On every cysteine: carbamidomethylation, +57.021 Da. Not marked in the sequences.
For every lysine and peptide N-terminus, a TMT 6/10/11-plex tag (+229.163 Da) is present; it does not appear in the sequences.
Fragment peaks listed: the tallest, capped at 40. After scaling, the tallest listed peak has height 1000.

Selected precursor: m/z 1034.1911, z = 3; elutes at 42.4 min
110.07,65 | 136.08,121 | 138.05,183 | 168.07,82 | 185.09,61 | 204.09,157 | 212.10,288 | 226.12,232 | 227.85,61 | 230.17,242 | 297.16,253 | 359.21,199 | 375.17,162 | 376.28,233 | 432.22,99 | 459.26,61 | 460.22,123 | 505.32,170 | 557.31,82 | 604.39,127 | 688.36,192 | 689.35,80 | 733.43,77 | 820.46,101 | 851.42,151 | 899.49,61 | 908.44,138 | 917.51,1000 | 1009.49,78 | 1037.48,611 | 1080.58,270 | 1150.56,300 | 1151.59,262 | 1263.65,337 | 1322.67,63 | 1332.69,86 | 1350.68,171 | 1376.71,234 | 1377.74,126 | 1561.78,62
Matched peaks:
ion	m/z
Imm-Y	136.08
internal SP	185.09
internal PN	212.10
internal PQ	226.12
cleaved tag	230.17
internal PQA	297.16
b1	359.21
internal PNY	375.17
y1	376.28
y6++	459.26
internal YPQA	460.22
y2	505.32
b3	557.31
y3	604.39
b4	688.36
y4	733.43
y5	820.46
b5	851.42
y6-H2O	899.49
b6	908.44
y6	917.51
a7	1009.49
b7	1037.48
y7	1080.58
b8	1150.56
b9	1263.65
b10-H2O	1332.69
b10	1350.68
b12	1561.78
Proposed sequence: EPTMYGEILSPNYPQAYPSEVEK
Reliability: 99%
Also possible: none
Mods: only the fixed ones
Molecular formula: C135[13C]8H216N28[15N]2O44S
Theoretical neutral mass: 3099.5516 Da
Precursor mass error: -0.1 ppm
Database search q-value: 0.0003
Protein match: Complement C1s subcomponent (C1S, P09871)
Residues: 16-38
Organism: Homo sapiens
Neutral mass: 3099.551 Da
Residues the ladder does not order: P2-T3, P11-N12, Y13-A16

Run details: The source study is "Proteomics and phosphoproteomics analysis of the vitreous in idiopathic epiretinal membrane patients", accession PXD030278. The biological material was derived from Homo sapiens. Vitreous lysed with protease and phosphatase inhibitors, acetone-precipitated, trypsin-digested, TMT-labelled, high-pH RP fractionated into 9 fractions, IMAC phosphopeptide enrichment; nanoLC-MS/MS on Orbitrap Exploris 480 with FAIMS, DDA HCD. Sample conditions: material: vitreous humor. Enzyme used for proteolysis: trypsin. Instrument and fragmentation method: Orbitrap Exploris 480, HCD.